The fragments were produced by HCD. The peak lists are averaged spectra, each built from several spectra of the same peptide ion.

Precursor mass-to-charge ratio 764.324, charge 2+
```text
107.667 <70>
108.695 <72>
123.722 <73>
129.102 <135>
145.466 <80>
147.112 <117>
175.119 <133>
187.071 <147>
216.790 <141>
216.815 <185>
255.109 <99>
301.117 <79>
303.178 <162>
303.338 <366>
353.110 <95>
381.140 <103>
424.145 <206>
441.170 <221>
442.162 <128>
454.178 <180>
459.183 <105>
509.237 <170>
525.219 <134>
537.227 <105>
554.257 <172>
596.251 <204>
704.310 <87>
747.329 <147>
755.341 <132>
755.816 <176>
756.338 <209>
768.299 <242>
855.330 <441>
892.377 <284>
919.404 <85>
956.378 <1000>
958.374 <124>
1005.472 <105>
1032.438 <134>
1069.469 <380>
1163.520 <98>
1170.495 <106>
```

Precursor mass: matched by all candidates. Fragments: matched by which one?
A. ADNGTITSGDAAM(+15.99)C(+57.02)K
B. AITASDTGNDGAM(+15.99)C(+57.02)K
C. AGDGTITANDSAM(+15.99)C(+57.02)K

Option A. b and y ions matched to peaks: 11 for A, 3 for B and 4 for C.

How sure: very strong
Fragment annotation: 129.102 y1-H2O, 147.112 y1, 187.071 b2, 301.117 b3, 441.170 b5-H2O, 454.178 y3, 459.183 b5, 525.219 y4, 554.257 b6-H2O, 596.251 y5, 704.310 y7-CH4SO, 755.816 precursor-NH3++, 768.299 y7, 855.330 y8, 892.377 y9-CH4SO, 956.378 y9, 1005.472 y10-CH4SO, 1069.469 y10, 1163.520 y12-CH4SO